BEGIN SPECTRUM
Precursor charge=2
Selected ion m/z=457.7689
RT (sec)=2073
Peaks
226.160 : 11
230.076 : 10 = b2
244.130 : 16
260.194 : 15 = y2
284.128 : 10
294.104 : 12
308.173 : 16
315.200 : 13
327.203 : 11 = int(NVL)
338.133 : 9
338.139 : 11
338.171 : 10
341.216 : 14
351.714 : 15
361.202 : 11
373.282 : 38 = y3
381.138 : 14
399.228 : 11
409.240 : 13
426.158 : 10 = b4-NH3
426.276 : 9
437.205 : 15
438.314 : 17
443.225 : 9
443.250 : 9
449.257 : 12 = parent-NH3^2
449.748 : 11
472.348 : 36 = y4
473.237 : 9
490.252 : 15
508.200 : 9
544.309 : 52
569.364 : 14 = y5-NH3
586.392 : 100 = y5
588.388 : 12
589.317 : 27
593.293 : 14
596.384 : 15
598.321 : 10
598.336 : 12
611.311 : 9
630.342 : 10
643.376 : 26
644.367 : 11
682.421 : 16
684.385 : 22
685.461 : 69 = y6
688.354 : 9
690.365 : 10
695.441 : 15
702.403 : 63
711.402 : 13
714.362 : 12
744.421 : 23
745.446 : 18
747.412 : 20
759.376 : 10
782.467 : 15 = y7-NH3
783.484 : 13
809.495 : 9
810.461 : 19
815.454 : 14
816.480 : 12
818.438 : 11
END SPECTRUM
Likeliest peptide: DNVNVLIK [0.99]
Modified residues: none
Molecular formula: C40H71N11O13
Precursor error: -0.0 ppm
Share of listed intensity explained: 29%

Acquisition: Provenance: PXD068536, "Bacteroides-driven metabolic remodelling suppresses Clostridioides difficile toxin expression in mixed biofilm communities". The sample was prepared from Phocaeicola dorei CL02T00C15. Sample details: strain: CL02T00C15; medium: SAB+ broth. Cleavage enzyme: trypsin. Instrument = timsTOF Pro.